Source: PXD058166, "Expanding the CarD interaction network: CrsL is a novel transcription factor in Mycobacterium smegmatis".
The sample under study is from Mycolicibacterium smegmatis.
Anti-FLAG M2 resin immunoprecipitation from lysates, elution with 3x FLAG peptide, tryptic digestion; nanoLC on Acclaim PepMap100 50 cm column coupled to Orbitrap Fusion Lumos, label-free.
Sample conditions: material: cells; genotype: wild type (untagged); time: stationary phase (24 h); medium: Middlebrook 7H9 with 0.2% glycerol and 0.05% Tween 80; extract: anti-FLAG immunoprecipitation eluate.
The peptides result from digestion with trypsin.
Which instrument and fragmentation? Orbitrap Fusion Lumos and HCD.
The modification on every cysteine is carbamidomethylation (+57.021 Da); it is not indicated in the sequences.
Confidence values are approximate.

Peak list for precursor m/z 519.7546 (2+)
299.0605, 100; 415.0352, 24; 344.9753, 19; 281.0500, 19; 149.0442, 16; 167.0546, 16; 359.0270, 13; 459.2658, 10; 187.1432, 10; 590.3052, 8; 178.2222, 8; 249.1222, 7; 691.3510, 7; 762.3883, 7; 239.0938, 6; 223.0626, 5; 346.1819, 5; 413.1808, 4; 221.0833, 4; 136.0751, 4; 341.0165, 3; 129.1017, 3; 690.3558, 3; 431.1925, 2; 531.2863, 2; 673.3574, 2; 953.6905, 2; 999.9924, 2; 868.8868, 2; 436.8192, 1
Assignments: 346.1819 (y_3 +NGR), 459.2658 (y_4 +I), 590.3052 (y_5 +M), 691.3510 (y_6 +T), 762.3883 (y_7 +A), 431.1925 (b_4-H2O), 249.1222 (a_2)
Match: EFATMINGR
ID confidence: near certain
Mods: none | Elemental formula: C44H71N13O14S | Theoretical neutral mass: 1037.4964 Da | Source protein: ESX-1 secretion system protein EccE1 (eccE1, A0QNL0) | Location: 397-405 | Measured neutral mass: 1037.495 Da